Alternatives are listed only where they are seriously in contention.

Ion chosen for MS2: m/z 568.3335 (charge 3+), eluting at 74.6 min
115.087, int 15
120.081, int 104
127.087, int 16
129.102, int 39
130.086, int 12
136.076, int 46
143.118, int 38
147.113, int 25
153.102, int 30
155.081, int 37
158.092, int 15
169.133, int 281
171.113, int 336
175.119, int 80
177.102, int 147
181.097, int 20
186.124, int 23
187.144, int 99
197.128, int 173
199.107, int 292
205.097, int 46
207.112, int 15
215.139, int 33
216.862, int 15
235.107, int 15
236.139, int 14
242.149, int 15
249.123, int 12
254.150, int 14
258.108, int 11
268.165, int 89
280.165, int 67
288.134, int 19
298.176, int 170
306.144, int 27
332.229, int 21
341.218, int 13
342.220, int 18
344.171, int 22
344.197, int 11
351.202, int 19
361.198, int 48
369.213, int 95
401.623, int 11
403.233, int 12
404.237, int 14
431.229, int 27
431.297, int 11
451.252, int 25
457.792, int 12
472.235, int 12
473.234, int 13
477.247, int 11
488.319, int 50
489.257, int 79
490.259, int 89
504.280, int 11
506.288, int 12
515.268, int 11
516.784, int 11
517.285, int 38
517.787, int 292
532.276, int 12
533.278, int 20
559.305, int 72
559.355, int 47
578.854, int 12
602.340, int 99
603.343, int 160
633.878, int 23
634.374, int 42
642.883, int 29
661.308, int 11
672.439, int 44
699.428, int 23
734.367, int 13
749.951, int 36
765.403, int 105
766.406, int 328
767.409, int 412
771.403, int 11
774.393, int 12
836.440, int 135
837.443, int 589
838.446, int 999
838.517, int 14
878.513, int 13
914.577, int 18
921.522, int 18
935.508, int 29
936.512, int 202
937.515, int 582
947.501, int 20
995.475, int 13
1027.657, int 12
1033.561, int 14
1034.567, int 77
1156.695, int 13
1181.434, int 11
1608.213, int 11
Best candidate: GFTLQELK[+114.0429]LAGVGKK - highly likely, 90%
Molecular formula: C77H131N21O22; Theoretical neutral mass: 1701.9778 Da; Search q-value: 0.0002; Precursor neutral mass: 1701.979 Da
Peak identities: 120.081: imm. F, 129.102: y1-H2O, 130.086: y1-NH3, 147.113: y1, 177.102: a2, 205.097: b2, 288.134: b3-H2O, 306.144: b3, 332.229: y3, 431.297: y4, 457.792: y8²⁺, 488.319: y5, 559.355: y6, 578.854: y10²⁺, 633.878: y11-H2O²⁺, 634.374: y11-NH3²⁺, 642.883: y11²⁺, 672.439: y7, 699.428: y12²⁺, 749.951: y13²⁺, 771.403: b7-H2O, 914.577: y8, 1027.657: y9, 1156.695: y10
Apparently also in the isolation window: TPVAYIQWR (2+), giving 175.119: y1, 199.107: b2, 298.176: b3, 361.198: y2, 369.213: b4, 489.257: y3, 532.276: b5, 602.340: y4, 765.403: y5, 836.440: y6, 935.508: y7

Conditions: The sample was obtained from Phaffia rhodozyma. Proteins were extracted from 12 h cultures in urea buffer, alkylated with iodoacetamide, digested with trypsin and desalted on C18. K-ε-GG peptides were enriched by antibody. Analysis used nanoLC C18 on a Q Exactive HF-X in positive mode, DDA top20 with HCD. The sample: strain: CBS 6938; material: cells; time: 12 h culture; extract: K-ε-GG ubiquitin remnant peptide enrichment. Cleaved with trypsin. Acquired on Q Exactive HF-X with HCD.